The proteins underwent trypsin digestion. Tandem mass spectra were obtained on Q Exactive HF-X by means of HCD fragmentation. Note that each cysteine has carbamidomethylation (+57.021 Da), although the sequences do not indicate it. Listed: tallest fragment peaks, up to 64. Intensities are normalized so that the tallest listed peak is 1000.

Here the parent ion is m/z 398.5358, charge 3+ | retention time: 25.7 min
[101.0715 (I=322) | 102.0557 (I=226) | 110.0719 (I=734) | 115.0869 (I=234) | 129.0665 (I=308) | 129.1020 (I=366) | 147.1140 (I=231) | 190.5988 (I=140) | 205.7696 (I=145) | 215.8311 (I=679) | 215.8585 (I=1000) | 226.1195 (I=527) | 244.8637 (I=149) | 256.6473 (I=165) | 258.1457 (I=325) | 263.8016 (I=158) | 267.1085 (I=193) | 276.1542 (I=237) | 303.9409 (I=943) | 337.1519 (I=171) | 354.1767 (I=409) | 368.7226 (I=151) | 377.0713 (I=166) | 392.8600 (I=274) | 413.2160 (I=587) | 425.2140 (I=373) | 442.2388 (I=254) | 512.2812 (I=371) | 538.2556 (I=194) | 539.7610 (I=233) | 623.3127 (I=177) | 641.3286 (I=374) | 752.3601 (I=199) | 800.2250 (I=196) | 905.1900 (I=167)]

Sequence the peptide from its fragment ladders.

Taking the precursor at m/z 398.5358 with its charge of 3+, we get a neutral mass of 1192.586 Da.

y series | from C-terminus | start H2O + H+ (19.018):
y1 147.1140: +128.0962 = K
y2 276.1542: +129.0402 = E
y3 413.2160: +137.0618 = H
y4 512.2812: +99.0652 = V
y5 641.3286: +129.0474 = E
Remaining mass between the last y ion and MH+: 552.26 = a stretch that the mass alone does not identify

Reading the b ions from the N-terminus, with a proton (1.007) as the start:
b2 226.1195: +225.1122 = a mass that would fit P + Q
b3 354.1767: +128.0572 = Q
b4 425.2140: +71.0373 = A

Between the cleavages of b 425.2140 and y 641.3286, by the precursor mass: 128.06 = Q

Combined: [gap 225.1122]QAQEVHEK. These steps give only the mass of each gap.

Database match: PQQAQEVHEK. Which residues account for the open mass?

225.1122 Da is PQ, whose residues add up to 225.111.
Peptide mass: 1192.584 Da (calculated).

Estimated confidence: 99%
Interpreted peaks:
101.0715 → immonium Q
102.0557 → immonium E
110.0719 → immonium H
129.1020 → y1-H2O
147.1140 → y1
226.1195 → b2
256.6473 → y4++
258.1457 → y2-H2O
267.1085 → internal HE
276.1542 → y2
337.1519 → b3-NH3
354.1767 → b3
392.8600 → p-NH3+++
413.2160 → y3
425.2140 → b4
512.2812 → y4
539.7610 → y9-H2O++
623.3127 → y5-H2O
641.3286 → y5
752.3601 → y6-NH3